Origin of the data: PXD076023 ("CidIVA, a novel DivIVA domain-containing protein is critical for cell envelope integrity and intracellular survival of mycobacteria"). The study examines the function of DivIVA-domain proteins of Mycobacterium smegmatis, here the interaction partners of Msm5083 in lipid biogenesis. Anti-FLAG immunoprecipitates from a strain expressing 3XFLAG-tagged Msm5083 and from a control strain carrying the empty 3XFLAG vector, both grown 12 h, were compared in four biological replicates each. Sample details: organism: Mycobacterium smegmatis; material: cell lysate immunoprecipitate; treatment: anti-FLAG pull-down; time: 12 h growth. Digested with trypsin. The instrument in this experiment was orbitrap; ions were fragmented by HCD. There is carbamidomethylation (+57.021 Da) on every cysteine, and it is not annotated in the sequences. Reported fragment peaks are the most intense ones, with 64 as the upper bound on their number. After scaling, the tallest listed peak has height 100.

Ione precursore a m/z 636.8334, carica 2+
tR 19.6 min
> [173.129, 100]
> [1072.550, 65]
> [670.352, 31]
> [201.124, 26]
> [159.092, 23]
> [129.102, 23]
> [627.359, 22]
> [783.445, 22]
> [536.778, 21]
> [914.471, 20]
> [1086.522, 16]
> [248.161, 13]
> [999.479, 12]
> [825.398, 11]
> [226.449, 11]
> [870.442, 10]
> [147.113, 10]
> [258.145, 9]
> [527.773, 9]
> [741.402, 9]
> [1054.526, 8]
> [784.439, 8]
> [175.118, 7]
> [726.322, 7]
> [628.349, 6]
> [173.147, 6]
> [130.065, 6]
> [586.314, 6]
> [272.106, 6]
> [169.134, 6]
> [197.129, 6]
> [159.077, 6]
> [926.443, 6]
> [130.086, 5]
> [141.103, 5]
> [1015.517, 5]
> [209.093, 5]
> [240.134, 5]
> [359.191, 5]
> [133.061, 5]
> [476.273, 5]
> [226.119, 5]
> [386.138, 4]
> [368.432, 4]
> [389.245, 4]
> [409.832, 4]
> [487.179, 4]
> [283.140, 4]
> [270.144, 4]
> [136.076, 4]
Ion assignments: 129.102 -> y1-H2O; 130.086 -> y1-NH3; 147.113 -> y1; 159.077 -> internal GT; 173.129 -> a2; 201.124 -> b2; 240.134 -> b3-H2O; 248.161 -> y2; 258.145 -> b3; 359.191 -> b4; 476.273 -> y4; 527.773 -> y10-H2O^2+; 536.778 -> y10^2+; 586.314 -> y11^2+; 670.352 -> y6; 783.445 -> y7; 914.471 -> y8; 926.443 -> b9; 1015.517 -> y9; 1054.526 -> y10-H2O; 1072.550 -> y10
Suggested sequence: TVGTMLGHEVTK (0.99)
Molecular formula: C54H93N15O18S
Mass error: -1.7 ppm
Bonds covered: 10 of 11
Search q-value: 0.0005
Observed mass: 1271.652 Da
Probably mixed in: WSEENPNLQR [z=2] - 175.118 -> y1; 627.359 -> y5; 741.402 -> y6; 870.442 -> y7; 1086.522 -> y9